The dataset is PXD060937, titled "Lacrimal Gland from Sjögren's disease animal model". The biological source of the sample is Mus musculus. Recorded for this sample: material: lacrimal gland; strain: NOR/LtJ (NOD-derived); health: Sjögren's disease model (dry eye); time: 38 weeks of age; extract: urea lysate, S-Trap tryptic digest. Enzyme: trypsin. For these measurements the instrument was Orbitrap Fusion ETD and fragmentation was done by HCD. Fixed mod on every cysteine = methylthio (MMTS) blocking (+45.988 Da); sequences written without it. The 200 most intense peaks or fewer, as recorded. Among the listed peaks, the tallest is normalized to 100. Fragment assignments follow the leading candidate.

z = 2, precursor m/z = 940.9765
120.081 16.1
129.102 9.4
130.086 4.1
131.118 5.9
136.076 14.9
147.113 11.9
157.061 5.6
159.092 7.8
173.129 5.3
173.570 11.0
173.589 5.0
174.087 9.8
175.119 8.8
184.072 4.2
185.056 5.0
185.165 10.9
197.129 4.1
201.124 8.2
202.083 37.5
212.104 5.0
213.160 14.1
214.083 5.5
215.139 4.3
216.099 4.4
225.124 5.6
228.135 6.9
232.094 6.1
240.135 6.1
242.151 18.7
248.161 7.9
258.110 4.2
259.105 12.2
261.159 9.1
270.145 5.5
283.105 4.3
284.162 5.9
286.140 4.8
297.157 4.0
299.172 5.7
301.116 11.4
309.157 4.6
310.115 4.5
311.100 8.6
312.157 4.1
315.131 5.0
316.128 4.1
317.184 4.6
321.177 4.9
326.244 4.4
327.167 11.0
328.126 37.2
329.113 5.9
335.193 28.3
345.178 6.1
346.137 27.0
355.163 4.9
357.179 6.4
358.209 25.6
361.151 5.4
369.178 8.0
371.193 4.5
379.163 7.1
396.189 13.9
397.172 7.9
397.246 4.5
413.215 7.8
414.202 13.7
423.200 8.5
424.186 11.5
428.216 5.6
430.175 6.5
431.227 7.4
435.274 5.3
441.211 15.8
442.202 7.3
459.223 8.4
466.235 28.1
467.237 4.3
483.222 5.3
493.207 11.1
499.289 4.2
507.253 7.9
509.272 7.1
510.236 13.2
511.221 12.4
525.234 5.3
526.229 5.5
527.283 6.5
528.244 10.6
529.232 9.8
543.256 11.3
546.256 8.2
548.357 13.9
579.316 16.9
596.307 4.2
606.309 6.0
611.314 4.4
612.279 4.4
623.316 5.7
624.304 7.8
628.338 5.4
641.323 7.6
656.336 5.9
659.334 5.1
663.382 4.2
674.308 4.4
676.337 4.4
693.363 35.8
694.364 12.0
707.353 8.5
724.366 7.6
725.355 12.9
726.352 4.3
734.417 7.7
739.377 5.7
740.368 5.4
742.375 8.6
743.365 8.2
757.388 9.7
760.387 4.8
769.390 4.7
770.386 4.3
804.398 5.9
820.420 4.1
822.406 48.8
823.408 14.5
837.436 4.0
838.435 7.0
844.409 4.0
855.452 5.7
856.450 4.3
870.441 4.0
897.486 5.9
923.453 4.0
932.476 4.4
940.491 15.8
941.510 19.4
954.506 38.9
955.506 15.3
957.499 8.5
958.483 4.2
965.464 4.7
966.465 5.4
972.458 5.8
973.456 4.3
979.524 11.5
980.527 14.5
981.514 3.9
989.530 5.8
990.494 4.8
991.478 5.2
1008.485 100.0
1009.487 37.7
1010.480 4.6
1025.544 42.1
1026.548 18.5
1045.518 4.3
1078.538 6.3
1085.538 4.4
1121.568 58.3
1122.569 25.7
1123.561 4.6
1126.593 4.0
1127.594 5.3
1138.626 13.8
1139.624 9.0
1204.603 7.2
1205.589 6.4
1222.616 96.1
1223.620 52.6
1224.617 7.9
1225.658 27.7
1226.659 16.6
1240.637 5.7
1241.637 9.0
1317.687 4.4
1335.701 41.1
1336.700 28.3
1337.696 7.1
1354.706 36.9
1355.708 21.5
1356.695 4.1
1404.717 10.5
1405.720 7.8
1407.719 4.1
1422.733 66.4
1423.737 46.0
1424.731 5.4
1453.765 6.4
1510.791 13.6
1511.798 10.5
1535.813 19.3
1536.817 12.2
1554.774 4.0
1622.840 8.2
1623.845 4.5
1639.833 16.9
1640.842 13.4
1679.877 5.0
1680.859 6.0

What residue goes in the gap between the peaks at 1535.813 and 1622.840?
A gap of 87.027 fits serine (S), residue mass 87.032.

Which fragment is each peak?
129.102 y1-H2O, 130.086 y1-NH3, 147.113 y1, 159.092 Imm-W, 173.129 internal SL-CO, 174.087 a2, 184.072 b2-H2O, 185.056 b2-NH3, 197.129 internal LT-H2O, 201.124 internal SL, 202.083 b2, 214.083 internal SGS-H2O, 215.139 internal LT, 228.135 internal NL, 232.094 internal SGS, 248.161 y2, 259.105 b3, 316.128 internal WE, 317.184 y3-H2O, 328.126 b4-H2O, 329.113 b4-NH3, 335.193 y3, 345.178 internal SGSL, 346.137 b4, 357.179 internal ENL, 430.175 internal WEN, 431.227 a5, 441.211 b5-H2O, 459.223 b5, 466.235 y4, 467.237 y4 13C, 528.244 b6-H2O, 543.256 internal LWEN, 546.256 b6, 579.316 y5, 641.323 b7-H2O, 659.334 b7, 676.337 y6-NH3, 693.363 y6, 694.364 y6 13C, 742.375 b8-H2O, 743.365 b8-NH3, 760.387 b8, 804.398 y7-H2O, 822.406 y7, 823.408 y7 13C, 855.452 b9-H2O, 856.450 b9-H2O 13C, 1008.485 y8, 1009.487 y8 13C, 1121.568 y9, 1122.569 y9 13C, 1204.603 y10-H2O, 1205.589 y10-NH3, 1222.616 y10, 1223.620 y10 13C, 1224.617 y10 13C2, 1317.687 y11-H2O, 1335.701 y11, 1336.700 y11 13C, 1337.696 y11 13C2, 1404.717 y12-H2O, 1405.720 y12-H2O 13C, 1422.733 y12, 1423.737 y12 13C, 1424.731 y12 13C2, 1535.813 y13, 1536.817 y13 13C, 1622.840 y14, 1623.845 y14 13C, 1679.877 y15

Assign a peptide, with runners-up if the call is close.
NSGSLSLTLWENLMSTK (0.99)

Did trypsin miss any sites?
None present.

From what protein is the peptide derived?
Protein LEG1 homolog (Leg1, Q8C6C9), residues 303 to 319.

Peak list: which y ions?
y1, y2, y3, y4, y5, y6, y7, y8, y9, y10, y11, y12, y13, y14 and y15.

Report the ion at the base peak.
That's y8 at m/z 1008.485, in other words the last 8 residues (WENLMSTK), charge 1+.